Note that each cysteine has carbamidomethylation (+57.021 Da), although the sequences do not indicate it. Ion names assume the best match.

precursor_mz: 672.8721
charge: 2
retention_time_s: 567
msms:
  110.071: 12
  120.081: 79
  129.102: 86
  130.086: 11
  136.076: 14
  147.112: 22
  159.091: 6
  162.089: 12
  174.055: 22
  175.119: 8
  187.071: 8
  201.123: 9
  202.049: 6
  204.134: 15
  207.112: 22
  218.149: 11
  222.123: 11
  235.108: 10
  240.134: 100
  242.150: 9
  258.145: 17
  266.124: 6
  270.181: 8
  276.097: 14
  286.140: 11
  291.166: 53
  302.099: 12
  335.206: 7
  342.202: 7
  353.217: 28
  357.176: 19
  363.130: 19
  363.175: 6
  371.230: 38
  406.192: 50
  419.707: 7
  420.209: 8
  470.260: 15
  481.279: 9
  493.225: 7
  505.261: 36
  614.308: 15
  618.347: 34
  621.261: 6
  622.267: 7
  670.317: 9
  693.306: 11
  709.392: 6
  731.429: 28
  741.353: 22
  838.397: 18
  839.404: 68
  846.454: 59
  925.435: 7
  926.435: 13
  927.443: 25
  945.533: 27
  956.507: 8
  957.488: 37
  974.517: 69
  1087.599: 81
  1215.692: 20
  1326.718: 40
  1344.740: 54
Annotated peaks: 147.11 y1 +K, 204.13 y2 +G, 291.17 y3 +S, 406.19 y4 +D, 505.26 y5 +V, 618.35 y6 +L, 731.43 y7 +L, 846.45 y8 +D, 974.52 y9 +Q, 1087.60 y10 +I, 1215.69 y11 +K, 258.15 b2 +EK, 371.23 b3 +I, 614.31 b5 +QD, 129.10 y1-H2O, 130.09 y1-NH3, 956.51 y9-H2O, 957.49 y9-NH3, 240.13 b2-H2O, 353.22 b3-H2O, 481.28 b4-H2O, 709.39 b6-H2O, 1344.74 precursor, 242.15 int(IQ), 342.20 int(DLL), 357.18 int(IQD), 470.26 int(IQDL)
Candidate sequences:
- EKIQDLLVDSGK (prob. 0.99)
Mods: none | Monoisotopic mass: 1343.7296 Da | Mass error: +0.0 ppm | Matched intensity: 61% | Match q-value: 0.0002 | Residues the ladder does not order: none

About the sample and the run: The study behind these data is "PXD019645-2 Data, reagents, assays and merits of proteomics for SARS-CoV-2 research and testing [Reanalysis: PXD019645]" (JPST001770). Proteolysis was carried out with trypsin. These spectra were measured on Orbitrap Fusion Lumos.